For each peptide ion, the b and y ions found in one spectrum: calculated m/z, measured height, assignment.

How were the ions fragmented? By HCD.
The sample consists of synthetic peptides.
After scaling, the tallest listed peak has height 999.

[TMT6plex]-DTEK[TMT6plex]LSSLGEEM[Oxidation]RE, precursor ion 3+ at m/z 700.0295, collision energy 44
Mz 148.060 Int 110 <y1>; Mz 304.162 Int 380 <y2>; Mz 345.197 Int 999 <b1>; Mz 446.245 Int 250 <b2>
Mz 451.197 Int 40 <y3>; Mz 466.776 Int 380 <b4 2+>; Mz 523.318 Int 190 <b5 2+>; Mz 566.834 Int 290 <b6 2+>
Mz 575.287 Int 360 <b3>; Mz 610.350 Int 370 <b7 2+>; Mz 666.892 Int 100 <b8 2+>; Mz 695.403 Int 290 <b9 2+>
Mz 759.924 Int 230 <b10 2+>; Mz 824.446 Int 90 <b11 2+>; Mz 932.545 Int 40 <b4>; Mz 1132.661 Int 20 <b6>

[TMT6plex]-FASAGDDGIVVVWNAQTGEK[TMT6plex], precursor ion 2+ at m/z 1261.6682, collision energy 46
Mz 376.276 Int 410 <y1>; Mz 377.239 Int 999 <b1>; Mz 448.276 Int 709 <b2>; Mz 505.318 Int 90 <y2>
Mz 535.308 Int 659 <b3>; Mz 562.340 Int 250 <y3>; Mz 606.345 Int 230 <b4>; Mz 663.387 Int 280 <y4>
Mz 778.393 Int 380 <b6>; Mz 791.446 Int 60 <y5>; Mz 862.483 Int 50 <y6>; Mz 893.420 Int 500 <b7>
Mz 950.442 Int 759 <b8>; Mz 1063.526 Int 320 <b9>; Mz 1162.594 Int 140 <b10>

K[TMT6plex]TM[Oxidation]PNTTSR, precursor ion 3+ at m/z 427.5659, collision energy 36
Mz 175.119 Int 170 <y1>; Mz 262.151 Int 80 <y2>; Mz 338.175 Int 50 <y6 2+>; Mz 363.199 Int 100 <y3>
Mz 459.313 Int 539 <b2>; Mz 464.246 Int 280 <y4>; Mz 578.289 Int 230 <y5>; Mz 606.348 Int 70 <b3>
Mz 675.342 Int 999 <y6>